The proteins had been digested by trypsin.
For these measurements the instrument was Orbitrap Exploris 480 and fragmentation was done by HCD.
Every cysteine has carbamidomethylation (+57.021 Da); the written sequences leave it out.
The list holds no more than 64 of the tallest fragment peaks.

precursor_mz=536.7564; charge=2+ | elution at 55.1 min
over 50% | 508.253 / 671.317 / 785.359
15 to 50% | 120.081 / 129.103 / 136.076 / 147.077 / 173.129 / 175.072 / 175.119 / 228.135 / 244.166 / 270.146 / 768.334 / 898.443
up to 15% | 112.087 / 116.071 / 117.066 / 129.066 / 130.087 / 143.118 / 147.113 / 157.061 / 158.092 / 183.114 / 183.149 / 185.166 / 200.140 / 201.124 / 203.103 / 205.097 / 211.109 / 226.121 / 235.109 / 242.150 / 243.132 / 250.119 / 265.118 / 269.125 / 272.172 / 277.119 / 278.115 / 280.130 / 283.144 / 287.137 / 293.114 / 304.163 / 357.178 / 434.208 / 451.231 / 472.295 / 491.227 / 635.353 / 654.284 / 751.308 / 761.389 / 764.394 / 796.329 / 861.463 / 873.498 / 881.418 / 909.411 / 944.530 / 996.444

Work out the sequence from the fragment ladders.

Precursor m/z 536.7564 at 2+ works out to 1071.498 Da neutral mass.

Here is the y series, read from the C-terminus and starting from water plus a proton (19.018):
y1 175.119: +156.101 = R
y2 304.163: +129.044 = E
y3 451.231: +147.068 = F
y4 508.253: +57.022 = G
y5 671.317: +163.064 = Y
y6 785.359: +114.042 = N
y7 898.443: +113.084 = L/I
The gap from the last y ion to the whole peptide (MH+) is 174.06, which corresponds to perhaps S + S

These steps get as far as {174.06}LNYGFER, leaving the gaps open. I and L are not distinguished.

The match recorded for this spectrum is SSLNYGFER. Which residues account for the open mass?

- SS: calculated 174.064, observed 174.06
Its calculated mass is 1071.499 Da, and the precursor gives 1071.498.

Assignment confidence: 99%
Fragment annotation: Imm-R-NH3 112.087; Imm-F 120.081; Imm-Y 136.076; a2 147.077; b2-H2O 157.061; y1-NH3 158.092; internal SL-CO 173.129; b2 175.072; y1 175.119; internal SL-H2O 183.114; internal LN-CO 200.140; internal SL 201.124; internal GF 205.097; internal LN 228.135; internal NY-CO 250.119; b3-H2O 270.146; internal FE 277.119; internal NY 278.115; y2-NH3 287.137; y2 304.163; y3-NH3 434.208; y3 451.231; y4-NH3 491.227; y4 508.253; y5-NH3 654.284; y5 671.317; y6-NH3 768.334; y6 785.359; y7-NH3 881.418; y7 898.443